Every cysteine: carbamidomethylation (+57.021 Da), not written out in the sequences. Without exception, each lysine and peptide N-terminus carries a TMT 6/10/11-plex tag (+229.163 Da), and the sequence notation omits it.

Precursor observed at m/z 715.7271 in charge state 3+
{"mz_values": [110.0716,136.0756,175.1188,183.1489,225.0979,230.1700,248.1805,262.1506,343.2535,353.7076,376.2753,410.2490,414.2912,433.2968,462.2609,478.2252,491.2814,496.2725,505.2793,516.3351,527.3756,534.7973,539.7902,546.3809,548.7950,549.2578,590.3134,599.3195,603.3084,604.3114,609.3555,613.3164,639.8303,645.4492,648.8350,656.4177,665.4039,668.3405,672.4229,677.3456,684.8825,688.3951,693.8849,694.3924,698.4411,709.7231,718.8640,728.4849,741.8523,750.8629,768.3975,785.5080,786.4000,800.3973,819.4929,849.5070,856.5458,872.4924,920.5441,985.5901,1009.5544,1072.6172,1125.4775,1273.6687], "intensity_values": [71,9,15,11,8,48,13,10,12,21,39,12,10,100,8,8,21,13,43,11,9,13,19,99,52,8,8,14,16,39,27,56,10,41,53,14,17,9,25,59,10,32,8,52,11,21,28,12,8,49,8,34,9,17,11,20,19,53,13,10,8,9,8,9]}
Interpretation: LALETDHSEAGM(ox)VLGK, confident, 99%
Precursor mass error: +1.9 ppm; Bonds covered: 14 of 15; Neutral mass: 2144.159 Da
Identified fragments:
m/z 110.07: immonium H
m/z 225.10: internal HS
m/z 230.17: intact tag
m/z 343.25: b1
m/z 376.28: y1
m/z 414.29: b2
m/z 433.30: y2
m/z 496.27: b7-18^2+
m/z 505.28: b7^2+
m/z 527.38: b3
m/z 539.79: b8-18^2+
m/z 546.38: y3
m/z 548.80: b8^2+
m/z 604.31: b9-18^2+
m/z 613.32: b9^2+
m/z 639.83: b10-18^2+
m/z 645.45: y4
m/z 648.84: b10^2+
m/z 656.42: b4
m/z 668.34: b11-18^2+
m/z 677.35: b11^2+
m/z 694.39: precursor-64^3+
m/z 709.72: precursor-18^3+
m/z 728.48: y5-64
m/z 741.85: b12-18^2+
m/z 750.86: b12^2+
m/z 785.51: y6-64
m/z 800.40: b13^2+
m/z 849.51: y6
m/z 856.55: y7-64
m/z 872.49: b6
m/z 920.54: y7
m/z 985.59: y8-64
m/z 1009.55: b7
m/z 1072.62: y9-64
m/z 1273.67: y10

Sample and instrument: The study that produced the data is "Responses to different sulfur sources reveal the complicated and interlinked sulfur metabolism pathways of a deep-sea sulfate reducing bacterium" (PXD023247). Organism(s): Oceanidesulfovibrio marinus. Sample details: run type: fraction series; strain: CS1; material: cells. For digestion, trypsin was used. The mass spectrometer used was Q Exactive Plus, with HCD as the fragmentation method.